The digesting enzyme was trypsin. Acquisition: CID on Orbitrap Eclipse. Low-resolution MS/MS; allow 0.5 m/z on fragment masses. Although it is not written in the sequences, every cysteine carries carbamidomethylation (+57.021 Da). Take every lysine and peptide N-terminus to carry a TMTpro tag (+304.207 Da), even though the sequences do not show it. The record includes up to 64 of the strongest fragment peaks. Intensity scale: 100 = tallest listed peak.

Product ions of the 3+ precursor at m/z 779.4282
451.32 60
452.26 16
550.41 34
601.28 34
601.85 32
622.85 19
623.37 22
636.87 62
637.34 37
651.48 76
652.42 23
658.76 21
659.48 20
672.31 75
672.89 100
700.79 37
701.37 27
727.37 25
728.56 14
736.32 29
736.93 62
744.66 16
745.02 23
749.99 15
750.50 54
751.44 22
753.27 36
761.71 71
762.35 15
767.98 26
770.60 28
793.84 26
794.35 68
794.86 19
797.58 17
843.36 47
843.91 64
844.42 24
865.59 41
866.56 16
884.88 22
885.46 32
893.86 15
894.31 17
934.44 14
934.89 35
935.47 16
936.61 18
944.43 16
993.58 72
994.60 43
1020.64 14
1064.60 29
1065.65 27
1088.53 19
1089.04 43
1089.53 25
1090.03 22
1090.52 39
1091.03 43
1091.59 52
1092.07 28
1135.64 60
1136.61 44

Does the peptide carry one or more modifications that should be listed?
Nope.

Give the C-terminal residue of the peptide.
Residue: lysine (K).

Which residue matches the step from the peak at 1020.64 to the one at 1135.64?
Gap of 115.00 observed, consistent with residue mass 115.03 for aspartate (D).

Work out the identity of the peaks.
y(3) at 651.48, b(11)^2 at 672.31, y(7) at 993.58, b(14)^2 at 794.35, b(15)^2 at 843.91, b(10)^2 at 636.87, b(9) at 1135.64, y(1) at 451.32, y(4) at 750.50, b(9) iso1 at 1136.61, y(7) iso1 at 994.60, y(5) at 865.59, b(12)^2 at 700.79, y(2) at 550.41, y(9)^2 at 601.28, b(13)^2 at 736.32, y(8) at 1064.60, b(13)-H2O^2 at 727.37, y(3) iso1 at 652.42, y(4) iso1 at 751.44, y(10)^2 at 658.76, y(6) at 936.61, b(16)^2 at 894.31, y(1) iso1 at 452.26, y(5) iso1 at 866.56, b(8) at 1020.64

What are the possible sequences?
ASNGSVTVDHAGADVTVK (99%)

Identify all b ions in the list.
b8, b9, b10, b11, b12, b13, b14, b15 and b16.